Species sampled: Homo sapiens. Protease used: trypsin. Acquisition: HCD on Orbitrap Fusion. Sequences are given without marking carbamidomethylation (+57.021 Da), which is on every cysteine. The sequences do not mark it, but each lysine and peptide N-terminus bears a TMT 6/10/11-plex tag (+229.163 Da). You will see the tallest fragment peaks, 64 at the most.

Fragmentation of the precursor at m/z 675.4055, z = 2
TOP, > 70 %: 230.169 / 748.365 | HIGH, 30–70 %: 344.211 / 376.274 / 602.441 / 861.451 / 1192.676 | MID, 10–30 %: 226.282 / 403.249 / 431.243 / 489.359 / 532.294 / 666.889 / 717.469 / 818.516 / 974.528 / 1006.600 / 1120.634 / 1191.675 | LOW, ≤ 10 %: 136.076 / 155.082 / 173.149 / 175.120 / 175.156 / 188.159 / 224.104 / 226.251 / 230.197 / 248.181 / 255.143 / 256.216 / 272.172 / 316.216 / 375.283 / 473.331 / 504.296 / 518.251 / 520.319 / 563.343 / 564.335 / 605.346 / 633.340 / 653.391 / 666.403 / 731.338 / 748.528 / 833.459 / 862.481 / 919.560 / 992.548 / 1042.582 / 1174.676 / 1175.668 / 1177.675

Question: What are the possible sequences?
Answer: NSTTDILK
P(correct): 99%

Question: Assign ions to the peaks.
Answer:
ion	m/z
cleaved tag	230.169
a1	316.216
b1	344.211
y1	376.274
a2	403.249
b2	431.243
y2	489.359
a3	504.296
b3	532.294
y3	602.441
a4	605.346
b4	633.340
precursor-H2O++	666.403
precursor-NH3++	666.889
y4	717.469
b5-NH3	731.338
b5	748.365
y5	818.516
a6	833.459
b6	861.451
y6	919.560
b7	974.528
y7	1006.600

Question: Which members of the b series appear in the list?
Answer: b1, b2, b3, b4, b5, b6 and b7.

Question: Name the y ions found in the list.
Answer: y1, y2, y3, y4, y5, y6 and y7.